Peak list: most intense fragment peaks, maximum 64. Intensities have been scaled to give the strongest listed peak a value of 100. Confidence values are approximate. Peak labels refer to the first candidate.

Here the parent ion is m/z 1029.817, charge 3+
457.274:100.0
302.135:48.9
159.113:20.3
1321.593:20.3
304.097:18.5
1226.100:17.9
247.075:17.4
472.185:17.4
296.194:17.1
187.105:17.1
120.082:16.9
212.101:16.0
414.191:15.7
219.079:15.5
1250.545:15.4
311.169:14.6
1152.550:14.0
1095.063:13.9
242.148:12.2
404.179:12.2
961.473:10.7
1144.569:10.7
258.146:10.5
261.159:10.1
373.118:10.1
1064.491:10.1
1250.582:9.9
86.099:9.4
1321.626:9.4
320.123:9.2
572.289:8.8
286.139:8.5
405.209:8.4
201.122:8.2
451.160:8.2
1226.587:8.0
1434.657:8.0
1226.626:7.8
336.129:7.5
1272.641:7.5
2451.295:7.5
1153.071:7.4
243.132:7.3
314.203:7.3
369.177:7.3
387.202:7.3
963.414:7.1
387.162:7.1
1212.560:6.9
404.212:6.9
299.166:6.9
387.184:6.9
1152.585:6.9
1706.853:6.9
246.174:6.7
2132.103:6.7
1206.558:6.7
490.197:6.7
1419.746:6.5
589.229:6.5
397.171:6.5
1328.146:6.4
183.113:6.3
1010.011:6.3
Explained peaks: 457.27: y4, 1272.64: y11, 1419.75: y12 +F, 1706.85: y15 +GET, 1010.01: y18++ +QLA, 2132.10: y19 +I, 1095.06: y20++ +G, 1152.59: y21++ +S[+27.9949], 1226.10: y22++ +F, 1328.15: y24++ +GF, 187.11: b2 +SV, 302.14: b3 +D, 490.20: b5 +MG, 472.19: b5-H2O, 159.11: a2, 212.10: PN internal, 219.08: DM-CO internal, 242.15: IQ internal, 247.08: DM internal, 286.14: S[+27.9949]GI internal, 304.10: DMG internal, 311.17: PNV internal, 320.12: FS[+27.9949]G internal, 387.16: RDD internal, 86.10: imm(L/I), 120.08: imm(F)
Candidates:
1. SVDMGFFS[+27.9949]GIQLAGETFQSTLRDDPNVK | 0.40

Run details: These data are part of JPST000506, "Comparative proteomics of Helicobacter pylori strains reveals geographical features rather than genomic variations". Recorded for this sample: organism: Helicobacter pylori. Digestion enzyme: trypsin.